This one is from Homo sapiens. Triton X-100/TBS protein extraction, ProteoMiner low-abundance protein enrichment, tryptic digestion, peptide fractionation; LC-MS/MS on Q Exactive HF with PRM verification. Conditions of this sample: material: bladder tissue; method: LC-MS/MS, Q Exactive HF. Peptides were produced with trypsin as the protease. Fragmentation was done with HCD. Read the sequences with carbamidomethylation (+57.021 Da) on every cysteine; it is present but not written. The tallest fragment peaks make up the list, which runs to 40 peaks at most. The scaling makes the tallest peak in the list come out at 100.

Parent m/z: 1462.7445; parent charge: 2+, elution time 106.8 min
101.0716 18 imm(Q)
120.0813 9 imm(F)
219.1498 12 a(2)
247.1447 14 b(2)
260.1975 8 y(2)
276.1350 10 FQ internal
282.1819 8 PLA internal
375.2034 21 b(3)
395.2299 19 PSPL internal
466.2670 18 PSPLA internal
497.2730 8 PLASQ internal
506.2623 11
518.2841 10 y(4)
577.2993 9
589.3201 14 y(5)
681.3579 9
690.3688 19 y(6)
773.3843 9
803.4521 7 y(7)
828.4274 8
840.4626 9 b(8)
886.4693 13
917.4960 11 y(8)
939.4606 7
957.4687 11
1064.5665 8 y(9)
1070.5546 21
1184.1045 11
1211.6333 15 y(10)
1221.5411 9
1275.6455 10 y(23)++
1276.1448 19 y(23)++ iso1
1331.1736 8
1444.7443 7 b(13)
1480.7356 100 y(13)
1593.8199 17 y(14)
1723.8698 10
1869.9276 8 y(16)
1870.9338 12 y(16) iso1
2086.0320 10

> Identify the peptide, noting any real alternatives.
* VFQPSPLASQFELPGDFFNLTAEEIK [confident]

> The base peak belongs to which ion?
You are looking at y(13) at m/z 1480.7356, which corresponds to the last 13 residues (PGDFFNLTAEEIK), charge 1+.